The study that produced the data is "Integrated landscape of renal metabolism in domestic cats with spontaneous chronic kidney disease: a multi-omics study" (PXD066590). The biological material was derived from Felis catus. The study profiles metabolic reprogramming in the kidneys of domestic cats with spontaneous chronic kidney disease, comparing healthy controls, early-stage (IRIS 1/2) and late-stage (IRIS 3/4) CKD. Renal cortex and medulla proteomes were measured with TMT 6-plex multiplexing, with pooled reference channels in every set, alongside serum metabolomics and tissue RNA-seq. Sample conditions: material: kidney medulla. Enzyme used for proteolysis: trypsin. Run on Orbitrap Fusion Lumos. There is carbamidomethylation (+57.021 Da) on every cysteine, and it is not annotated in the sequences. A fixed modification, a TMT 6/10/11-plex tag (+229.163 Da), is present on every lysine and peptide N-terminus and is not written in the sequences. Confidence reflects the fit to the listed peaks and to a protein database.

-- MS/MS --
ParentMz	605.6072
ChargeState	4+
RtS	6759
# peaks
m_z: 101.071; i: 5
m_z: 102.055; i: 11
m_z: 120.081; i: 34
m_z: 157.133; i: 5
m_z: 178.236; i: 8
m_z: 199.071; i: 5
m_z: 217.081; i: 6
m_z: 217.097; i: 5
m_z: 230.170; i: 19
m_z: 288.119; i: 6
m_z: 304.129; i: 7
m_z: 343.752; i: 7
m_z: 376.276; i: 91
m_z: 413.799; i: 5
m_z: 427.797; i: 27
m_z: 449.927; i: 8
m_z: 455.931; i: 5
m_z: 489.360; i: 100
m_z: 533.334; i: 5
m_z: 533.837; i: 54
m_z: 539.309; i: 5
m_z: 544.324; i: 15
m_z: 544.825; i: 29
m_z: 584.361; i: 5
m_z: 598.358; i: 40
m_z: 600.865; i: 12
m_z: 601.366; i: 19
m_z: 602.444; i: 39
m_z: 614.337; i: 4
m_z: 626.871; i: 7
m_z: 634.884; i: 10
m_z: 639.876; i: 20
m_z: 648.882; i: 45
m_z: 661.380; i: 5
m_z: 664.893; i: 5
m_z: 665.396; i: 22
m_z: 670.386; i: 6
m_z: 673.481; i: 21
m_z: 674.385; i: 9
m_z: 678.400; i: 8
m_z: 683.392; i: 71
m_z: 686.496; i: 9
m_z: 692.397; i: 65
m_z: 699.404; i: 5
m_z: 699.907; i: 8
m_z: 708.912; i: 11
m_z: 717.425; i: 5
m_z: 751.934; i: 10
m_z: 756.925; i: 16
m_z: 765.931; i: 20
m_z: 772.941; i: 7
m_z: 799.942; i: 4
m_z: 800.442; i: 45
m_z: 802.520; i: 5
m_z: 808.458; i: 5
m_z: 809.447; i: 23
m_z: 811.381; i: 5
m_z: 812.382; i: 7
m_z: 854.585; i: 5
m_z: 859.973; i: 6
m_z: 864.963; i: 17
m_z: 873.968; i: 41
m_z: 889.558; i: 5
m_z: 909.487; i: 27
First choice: VKPAPDETSFSEALLK, 99%
Formula: C102[13C]12H186N21[15N]3O32
Bond coverage: 12 of 15
Protein: DZF domain-containing protein (ILF2, A0ABI7WRK6)
Location: 44-59
Protein's organism: Felis catus
Observed mass: 2418.400 Da
Order taken from the database: V1-K2, P3-A4, P5-D6
Fragment matches: 489.360 y2, 376.276 y1, 683.392 b9-H2O(2+), 692.397 b9(2+), 533.837 b6(2+), 800.442 b11-H2O(2+), 648.882 b8(2+), 873.968 b12(2+), 598.358 b7(2+), 602.444 y3, 120.081 Imm-F, 909.487 b13(2+), 427.797 b4(2+), 809.447 b11(2+), 673.481 y4, 765.931 b10(2+), 639.876 b8-H2O(2+), 230.170 cleaved tag, 864.963 b12-H2O(2+), 756.925 b10-H2O(2+), 102.055 Imm-E, 686.496 b2, 343.752 b2(2+), 217.081 int. SE, 288.119 int. SEA, 802.520 y5, 854.585 b4, 199.071 int. SE-H2O, 889.558 y6